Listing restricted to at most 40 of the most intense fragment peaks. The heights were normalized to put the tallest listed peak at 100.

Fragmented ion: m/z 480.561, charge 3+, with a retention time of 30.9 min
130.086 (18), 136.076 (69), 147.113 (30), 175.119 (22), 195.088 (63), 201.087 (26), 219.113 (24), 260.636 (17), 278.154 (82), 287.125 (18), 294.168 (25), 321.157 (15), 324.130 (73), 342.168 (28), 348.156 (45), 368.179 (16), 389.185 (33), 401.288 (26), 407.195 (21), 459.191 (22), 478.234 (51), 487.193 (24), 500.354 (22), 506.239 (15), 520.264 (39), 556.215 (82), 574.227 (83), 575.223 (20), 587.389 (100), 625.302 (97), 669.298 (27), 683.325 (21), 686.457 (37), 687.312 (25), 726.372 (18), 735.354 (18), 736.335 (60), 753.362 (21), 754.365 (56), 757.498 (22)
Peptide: GHEYSIQFAEMK
Conf.: secure
PTMs: none; Chemical formula: C64H94N16O20S; Theoretical neutral mass: 1438.6551 Da; Matched intensity: 65%; Cleavages seen: 10 of 11; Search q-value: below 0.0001; Source protein: Tenascin (Tnc, Q80YX1); Position in protein: 2083-2094; Precursor neutral mass: 1438.661 Da
Fragment matches: y5 (625.302), b5 (574.227), y2 (278.154), b5-H2O (556.215), b3 (324.130), Y immonium (136.076), b2 (195.088), y6-NH3 (736.335), y4 (478.234), internal FAE (348.156), y3-H2O (389.185), y1 (147.113), b6-H2O (669.298), internal AE (201.087), b6 (687.312), internal FA (219.113), b4 (487.193), y6 (753.362), y3 (407.195), y1-NH3 (130.086), y6-H2O (735.354), y6-H2O 2+ (368.179)

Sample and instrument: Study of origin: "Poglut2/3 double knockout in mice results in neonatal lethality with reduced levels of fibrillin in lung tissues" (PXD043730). The sample analysed here came from Mus musculus. The digesting enzyme was trypsin. The measurements used Q Exactive as the mass spectrometer and HCD for fragmentation.